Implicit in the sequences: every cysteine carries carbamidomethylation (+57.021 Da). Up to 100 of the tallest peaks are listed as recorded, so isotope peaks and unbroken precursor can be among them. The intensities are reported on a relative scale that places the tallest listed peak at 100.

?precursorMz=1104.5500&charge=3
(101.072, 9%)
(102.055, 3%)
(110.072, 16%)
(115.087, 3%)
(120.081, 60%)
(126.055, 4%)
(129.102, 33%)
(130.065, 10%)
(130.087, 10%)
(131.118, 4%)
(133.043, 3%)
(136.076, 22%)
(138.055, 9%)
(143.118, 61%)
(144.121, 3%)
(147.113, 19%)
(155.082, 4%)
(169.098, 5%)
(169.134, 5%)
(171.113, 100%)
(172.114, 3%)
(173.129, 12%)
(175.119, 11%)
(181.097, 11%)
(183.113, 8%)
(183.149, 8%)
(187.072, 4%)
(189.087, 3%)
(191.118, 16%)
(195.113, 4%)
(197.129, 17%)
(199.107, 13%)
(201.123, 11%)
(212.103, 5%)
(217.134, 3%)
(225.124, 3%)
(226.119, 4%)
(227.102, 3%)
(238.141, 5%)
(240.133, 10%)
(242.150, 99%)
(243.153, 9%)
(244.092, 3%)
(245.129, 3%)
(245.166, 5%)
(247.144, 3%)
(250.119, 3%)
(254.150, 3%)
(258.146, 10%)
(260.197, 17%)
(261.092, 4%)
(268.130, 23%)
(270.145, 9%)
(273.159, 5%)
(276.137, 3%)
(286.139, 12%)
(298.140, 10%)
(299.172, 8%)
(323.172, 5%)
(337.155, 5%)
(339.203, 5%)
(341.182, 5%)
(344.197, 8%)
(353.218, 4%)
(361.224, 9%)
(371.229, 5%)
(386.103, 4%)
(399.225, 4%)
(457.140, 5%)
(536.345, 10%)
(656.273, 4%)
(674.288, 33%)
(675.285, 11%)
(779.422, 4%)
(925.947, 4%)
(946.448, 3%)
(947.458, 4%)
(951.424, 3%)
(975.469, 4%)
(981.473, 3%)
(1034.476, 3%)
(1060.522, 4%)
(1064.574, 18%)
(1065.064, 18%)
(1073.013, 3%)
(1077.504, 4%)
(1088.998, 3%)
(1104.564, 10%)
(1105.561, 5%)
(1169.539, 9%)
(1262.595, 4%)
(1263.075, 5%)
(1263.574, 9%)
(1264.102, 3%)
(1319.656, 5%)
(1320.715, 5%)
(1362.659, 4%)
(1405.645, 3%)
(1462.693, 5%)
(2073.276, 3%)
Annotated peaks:
- 147.113: y1
- 260.197: y2
- 536.345: y4
- 779.422: y6
- 981.473: y8
- 925.947: y15++
- 1169.539: y19++
- 1262.595: y21++
- 1362.659: y23++
- 171.113: b2
- 242.150: b3
- 129.102: y1-H2O
- 130.087: y1-NH3
- 143.118: a2
- 173.129: internal SI-CO
- 181.097: internal PT-H2O
- 183.113: internal SI-H2O
- 189.087: internal TS
- 199.107: internal PT
- 201.123: internal SI
- 217.134: internal FP-CO
- 244.092: internal DQ
- 245.129: internal FP
- 268.130: internal PTS-H2O
- 286.139: internal PTS
- 399.225: internal PTSI
- 101.072: Imm-Q
- 110.072: Imm-H
- 120.081: Imm-F
- 133.043: Imm-C(cam)
- 136.076: Imm-Y
- 144.121: a2 M+1
- 172.114: b2 M+1
- 243.153: b3 M+1
Matches:
* GIAFPTSISVNNCVCHFSPLKSDQDYILK selected as M+1 (prob. 90%)
Share of listed intensity explained: 59%
Bond coverage: 11 of 28
Neutral mass: 3310.628 Da (M+1 peak)

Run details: In terms of species, the sample is from Homo sapiens. The study maps proteome changes in primary human peripheral blood mononuclear cells after inflammatory stimulation and after treatment of activated cells with the glucocorticoid dexamethasone. This dataset holds the nuclear protein fraction of stimulated, dexamethasone-treated cells from three donors, each split into four fractions and measured twice. Sample conditions: material: peripheral blood mononuclear cells; treatment: inflammatory stimulation plus dexamethasone; extract: nuclear proteins; method: Q Exactive LC-MS/MS. Proteolysis was carried out with trypsin. Fragmented using HCD.